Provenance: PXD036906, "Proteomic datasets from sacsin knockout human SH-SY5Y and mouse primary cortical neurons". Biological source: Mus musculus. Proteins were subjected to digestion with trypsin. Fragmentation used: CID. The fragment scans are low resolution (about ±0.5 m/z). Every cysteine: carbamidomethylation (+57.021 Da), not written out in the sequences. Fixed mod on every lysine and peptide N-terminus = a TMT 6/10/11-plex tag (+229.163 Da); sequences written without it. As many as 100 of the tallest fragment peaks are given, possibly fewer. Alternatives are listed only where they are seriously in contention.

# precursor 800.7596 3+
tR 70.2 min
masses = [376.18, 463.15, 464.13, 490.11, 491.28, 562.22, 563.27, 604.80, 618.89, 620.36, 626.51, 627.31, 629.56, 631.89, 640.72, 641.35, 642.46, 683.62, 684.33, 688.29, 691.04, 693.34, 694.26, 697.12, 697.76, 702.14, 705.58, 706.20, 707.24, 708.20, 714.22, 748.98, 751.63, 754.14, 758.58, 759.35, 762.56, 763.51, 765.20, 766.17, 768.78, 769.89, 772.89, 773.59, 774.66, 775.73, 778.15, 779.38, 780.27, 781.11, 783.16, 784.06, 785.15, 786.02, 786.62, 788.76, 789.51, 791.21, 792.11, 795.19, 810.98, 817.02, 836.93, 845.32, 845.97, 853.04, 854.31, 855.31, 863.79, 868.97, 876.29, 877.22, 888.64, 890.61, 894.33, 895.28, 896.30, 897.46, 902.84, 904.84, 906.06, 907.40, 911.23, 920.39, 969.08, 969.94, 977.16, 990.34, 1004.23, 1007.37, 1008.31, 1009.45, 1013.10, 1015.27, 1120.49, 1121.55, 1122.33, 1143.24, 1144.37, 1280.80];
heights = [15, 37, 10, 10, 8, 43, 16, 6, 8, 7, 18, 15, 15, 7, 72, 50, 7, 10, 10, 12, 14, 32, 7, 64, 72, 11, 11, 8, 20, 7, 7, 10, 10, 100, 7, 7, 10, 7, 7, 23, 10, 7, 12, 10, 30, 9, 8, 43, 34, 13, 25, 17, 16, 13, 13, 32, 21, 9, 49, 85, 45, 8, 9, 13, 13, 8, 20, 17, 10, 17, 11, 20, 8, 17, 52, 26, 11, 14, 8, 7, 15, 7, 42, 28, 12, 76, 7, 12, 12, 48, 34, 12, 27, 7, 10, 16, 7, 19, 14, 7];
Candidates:
  YYTEQTQHILNSMVSK (99%)
Modified residues: only the fixed ones; Monoisotopic mass: 2399.2561 Da; Precursor error: +0.4 ppm; Explained intensity: 41%; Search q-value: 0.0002; Observed mass: 2399.257 Da; Residues whose order the peaks leave open: Y1-T6
What each peak is: y1+ = 376.18, y2+ = 463.15, y3+ = 562.22, y5+ = 780.27, y6+ = 894.33, y7+ = 1007.37, y8+ = 1120.49, y9++ = 629.56, b6+ = 1015.27, b8++ = 640.72, b9++ = 697.76, b10++ = 754.14, b11++ = 810.98, b12++ = 854.31, b14++ = 969.94, b15++ = 1013.10, y9-H2O++ = 620.36, b12-H2O++ = 845.32, y4+ or y10++ = 693.34, y2+ isotope = 464.13, y3+ isotope = 563.27, y5+ isotope = 781.11, y6+ isotope = 895.28, y7+ isotope = 1008.31